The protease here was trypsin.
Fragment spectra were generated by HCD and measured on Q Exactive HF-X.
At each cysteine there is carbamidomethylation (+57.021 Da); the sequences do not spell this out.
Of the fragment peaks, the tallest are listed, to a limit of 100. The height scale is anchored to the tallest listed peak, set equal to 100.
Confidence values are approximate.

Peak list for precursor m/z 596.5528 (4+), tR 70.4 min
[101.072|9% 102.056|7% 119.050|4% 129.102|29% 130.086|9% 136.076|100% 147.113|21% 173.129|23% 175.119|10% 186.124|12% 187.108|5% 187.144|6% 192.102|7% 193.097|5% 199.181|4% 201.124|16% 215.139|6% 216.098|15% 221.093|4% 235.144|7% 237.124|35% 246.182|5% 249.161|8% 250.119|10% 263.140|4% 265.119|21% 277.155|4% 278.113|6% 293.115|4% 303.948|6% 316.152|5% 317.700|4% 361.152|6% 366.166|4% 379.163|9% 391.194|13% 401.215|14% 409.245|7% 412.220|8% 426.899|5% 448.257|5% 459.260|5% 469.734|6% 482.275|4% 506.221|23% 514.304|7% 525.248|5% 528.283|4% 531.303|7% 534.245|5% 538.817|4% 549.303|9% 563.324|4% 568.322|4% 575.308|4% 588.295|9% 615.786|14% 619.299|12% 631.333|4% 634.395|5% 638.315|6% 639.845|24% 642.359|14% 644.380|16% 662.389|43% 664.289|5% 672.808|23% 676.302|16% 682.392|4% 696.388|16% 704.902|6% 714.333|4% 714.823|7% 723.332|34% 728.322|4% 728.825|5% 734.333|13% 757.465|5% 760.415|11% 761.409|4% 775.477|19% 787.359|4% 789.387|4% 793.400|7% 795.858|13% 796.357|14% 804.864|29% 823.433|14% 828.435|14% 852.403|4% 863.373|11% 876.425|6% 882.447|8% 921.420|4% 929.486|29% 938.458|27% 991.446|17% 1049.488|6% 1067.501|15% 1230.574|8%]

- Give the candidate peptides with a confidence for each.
  GKYVTLIYTNYEN[Deamidated]GKNDYVK (very strong)

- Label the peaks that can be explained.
  102.056,immonium E
129.102,y1-H2O
130.086,y1-NH3
136.076,immonium Y
147.113,y1
173.129,int. VT-CO
186.124,b2
187.144,int. TL-CO
201.124,int. VT
215.139,int. TL
216.098,int. TN
235.144,int. YV-CO
237.124,int. YT-CO
246.182,y2
249.161,int. IY-CO
250.119,int. NY-CO
263.140,int. YV
265.119,int. YT
277.155,int. IY
278.113,int. NY
293.115,int. YE
361.152,int. YTN-H2O
379.163,int. YTN
409.245,y3
412.220,y7 2+
448.257,b4
469.734,y8 2+
525.248,y9-H2O 2+
549.303,b5
615.786,y10 2+
634.395,a6
638.315,y5
644.380,b6-H2O
662.389,b6
664.289,y11-NH3 2+
672.808,y11 2+
714.333,y12-H2O 2+
714.823,y12-NH3 2+
723.332,y12 2+
757.465,b7-H2O
775.477,b7
795.858,y13-H2O 2+
796.357,y13-NH3 2+
804.864,y13 2+
823.433,y7
852.403,y14-H2O 2+
938.458,y8
1049.488,y9-H2O
1067.501,y9
1230.574,y10

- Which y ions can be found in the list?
  y1, y2, y3, y5, y7, y8, y9, y10, y11, y12 and y13.

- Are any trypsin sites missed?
  2: after K2 and K15.